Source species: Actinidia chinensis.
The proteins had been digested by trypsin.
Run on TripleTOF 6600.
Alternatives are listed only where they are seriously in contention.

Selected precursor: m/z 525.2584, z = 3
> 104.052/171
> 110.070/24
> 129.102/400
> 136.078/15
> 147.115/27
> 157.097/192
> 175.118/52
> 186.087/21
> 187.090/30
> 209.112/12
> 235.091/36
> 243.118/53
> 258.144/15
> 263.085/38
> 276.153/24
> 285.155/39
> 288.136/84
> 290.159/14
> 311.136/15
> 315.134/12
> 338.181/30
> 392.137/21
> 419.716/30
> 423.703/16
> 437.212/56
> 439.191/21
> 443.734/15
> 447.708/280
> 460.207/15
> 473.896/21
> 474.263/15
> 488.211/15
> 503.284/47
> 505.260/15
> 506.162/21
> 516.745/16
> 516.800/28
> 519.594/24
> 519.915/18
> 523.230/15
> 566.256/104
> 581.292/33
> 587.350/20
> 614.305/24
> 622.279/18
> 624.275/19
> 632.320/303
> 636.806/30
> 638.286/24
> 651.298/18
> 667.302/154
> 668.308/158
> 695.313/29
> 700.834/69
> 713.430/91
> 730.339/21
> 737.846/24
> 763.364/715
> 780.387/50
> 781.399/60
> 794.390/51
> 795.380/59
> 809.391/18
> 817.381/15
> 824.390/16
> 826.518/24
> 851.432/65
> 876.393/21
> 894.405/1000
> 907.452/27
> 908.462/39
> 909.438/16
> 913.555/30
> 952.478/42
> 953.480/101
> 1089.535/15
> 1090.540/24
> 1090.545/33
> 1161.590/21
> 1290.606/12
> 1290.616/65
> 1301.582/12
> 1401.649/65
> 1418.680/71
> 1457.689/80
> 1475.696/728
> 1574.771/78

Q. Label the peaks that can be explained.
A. y6-NH3 at 763.364 | a2 at 129.102 | b2 at 157.097 | y5 at 667.302 | y4 at 566.256 | y13-NH3 at 1457.689 | y12-NH3²⁺ at 700.834 | y7 at 851.432 | y3 at 437.212 | y1 at 175.118 | b8 at 794.390 | y6 at 780.387 | y8 at 952.478 | b3 at 285.155 | y11-NH3²⁺ at 636.806 | b9 at 907.452 | imm. H at 110.070 | y13²⁺ at 737.846 | int EAHT at 439.191 | y9 at 1089.535

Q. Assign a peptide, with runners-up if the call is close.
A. VGQEAHTAITEFDR
Match confidence: confident, 99%
Also possible: none in contention